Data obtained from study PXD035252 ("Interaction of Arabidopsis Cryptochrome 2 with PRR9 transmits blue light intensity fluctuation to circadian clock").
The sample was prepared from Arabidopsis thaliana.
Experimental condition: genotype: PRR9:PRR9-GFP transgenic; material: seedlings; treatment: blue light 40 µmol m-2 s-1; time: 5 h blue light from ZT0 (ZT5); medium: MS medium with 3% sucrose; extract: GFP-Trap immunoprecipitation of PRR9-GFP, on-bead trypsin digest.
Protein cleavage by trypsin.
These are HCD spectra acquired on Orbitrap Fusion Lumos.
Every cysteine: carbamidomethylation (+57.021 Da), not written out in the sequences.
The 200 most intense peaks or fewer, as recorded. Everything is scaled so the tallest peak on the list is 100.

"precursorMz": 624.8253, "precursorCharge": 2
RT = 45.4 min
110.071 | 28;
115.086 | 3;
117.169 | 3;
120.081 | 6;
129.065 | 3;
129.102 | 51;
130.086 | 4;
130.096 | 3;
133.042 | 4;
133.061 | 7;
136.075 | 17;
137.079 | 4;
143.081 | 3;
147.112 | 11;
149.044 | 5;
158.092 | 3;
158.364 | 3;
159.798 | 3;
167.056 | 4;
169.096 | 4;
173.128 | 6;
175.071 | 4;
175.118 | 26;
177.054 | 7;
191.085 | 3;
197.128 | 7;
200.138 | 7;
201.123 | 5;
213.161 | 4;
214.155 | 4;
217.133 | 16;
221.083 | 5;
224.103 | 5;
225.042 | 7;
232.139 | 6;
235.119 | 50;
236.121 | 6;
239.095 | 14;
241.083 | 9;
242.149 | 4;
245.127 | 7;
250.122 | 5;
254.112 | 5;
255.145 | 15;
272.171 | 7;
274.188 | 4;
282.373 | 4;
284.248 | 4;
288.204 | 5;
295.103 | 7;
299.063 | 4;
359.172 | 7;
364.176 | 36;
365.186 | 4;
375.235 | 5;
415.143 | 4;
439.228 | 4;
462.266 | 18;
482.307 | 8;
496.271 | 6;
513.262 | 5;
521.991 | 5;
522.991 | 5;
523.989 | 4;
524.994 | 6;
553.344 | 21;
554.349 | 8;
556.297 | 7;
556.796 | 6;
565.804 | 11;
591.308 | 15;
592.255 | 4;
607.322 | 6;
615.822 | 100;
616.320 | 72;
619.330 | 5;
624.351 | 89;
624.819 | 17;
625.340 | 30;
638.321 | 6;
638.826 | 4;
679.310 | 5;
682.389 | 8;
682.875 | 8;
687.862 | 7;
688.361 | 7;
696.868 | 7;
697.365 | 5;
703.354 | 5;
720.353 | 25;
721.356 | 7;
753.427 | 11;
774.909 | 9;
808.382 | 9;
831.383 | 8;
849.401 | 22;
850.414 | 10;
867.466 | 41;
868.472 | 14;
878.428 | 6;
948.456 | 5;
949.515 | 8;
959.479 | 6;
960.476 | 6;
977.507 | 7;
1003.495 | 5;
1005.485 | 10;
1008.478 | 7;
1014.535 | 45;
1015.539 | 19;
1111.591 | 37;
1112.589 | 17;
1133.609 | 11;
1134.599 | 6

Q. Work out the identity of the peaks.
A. [(110.07, "imm H"), (120.08, "imm F"), (158.09, "y1-NH3"), (169.10, "internal-AP"), (175.12, "y1"), (217.13, "internal-PF-CO"), (235.12, "b2"), (236.12, "b2 13C"), (245.13, "internal-PF"), (255.15, "y2-NH3"), (272.17, "y2"), (359.17, "internal-PFN"), (364.18, "b3-H2O"), (482.31, "y4"), (553.34, "y5"), (554.35, "y5 13C"), (556.30, "y10 2+"), (556.80, "y10 2+ 13C"), (615.82, "precursor-H2O 2+"), (616.32, "precursor-H2O 2+ 13C"), (682.39, "y6"), (753.43, "y7"), (867.47, "y8"), (868.47, "y8 13C"), (959.48, "b9-H2O"), (960.48, "b9-H2O 13C"), (1014.54, "y9"), (1015.54, "y9 13C"), (1111.59, "y10"), (1112.59, "y10 13C")]

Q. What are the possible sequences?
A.
  HPFNAEAPLPR 99%